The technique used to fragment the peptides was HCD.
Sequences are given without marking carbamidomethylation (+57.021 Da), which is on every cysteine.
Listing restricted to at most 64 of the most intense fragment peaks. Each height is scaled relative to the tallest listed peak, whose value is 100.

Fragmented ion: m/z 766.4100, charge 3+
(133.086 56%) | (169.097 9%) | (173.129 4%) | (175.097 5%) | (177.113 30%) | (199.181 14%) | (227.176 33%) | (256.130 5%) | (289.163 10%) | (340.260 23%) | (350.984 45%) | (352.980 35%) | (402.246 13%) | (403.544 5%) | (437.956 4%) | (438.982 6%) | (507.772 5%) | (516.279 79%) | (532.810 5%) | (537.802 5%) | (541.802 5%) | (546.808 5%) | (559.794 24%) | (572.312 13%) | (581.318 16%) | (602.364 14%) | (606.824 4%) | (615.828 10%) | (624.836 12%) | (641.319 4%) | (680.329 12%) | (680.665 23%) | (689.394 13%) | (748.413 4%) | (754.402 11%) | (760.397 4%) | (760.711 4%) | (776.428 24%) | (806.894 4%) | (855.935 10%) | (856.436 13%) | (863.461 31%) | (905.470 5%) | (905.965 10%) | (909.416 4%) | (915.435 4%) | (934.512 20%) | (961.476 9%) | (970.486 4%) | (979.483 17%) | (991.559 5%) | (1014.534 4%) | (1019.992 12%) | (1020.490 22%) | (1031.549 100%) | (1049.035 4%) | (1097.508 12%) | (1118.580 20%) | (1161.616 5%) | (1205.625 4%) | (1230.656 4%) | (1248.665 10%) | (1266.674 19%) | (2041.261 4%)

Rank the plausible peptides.
LILPNGGTPAGTSSPASSSSLLNR
Confidence in the match: 0.99
Alternatives: none

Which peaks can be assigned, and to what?
289.163 y2 | 402.246 y3 | 602.364 y5 | 689.394 y6 | 776.428 y7 | 863.461 y8 | 1031.549 y10 | 516.279 y10^2 | 1118.580 y11 | 559.794 y11^2 | 1205.625 y12 | 979.483 y21^2 | 227.176 b2 | 340.260 b3 | 991.559 b11 | 1266.674 b14 | 1014.534 y10-NH3 | 970.486 y21-H2O^2 | 1248.665 b14-H2O | 199.181 a2 | 169.097 int. PA | 256.130 int. GTP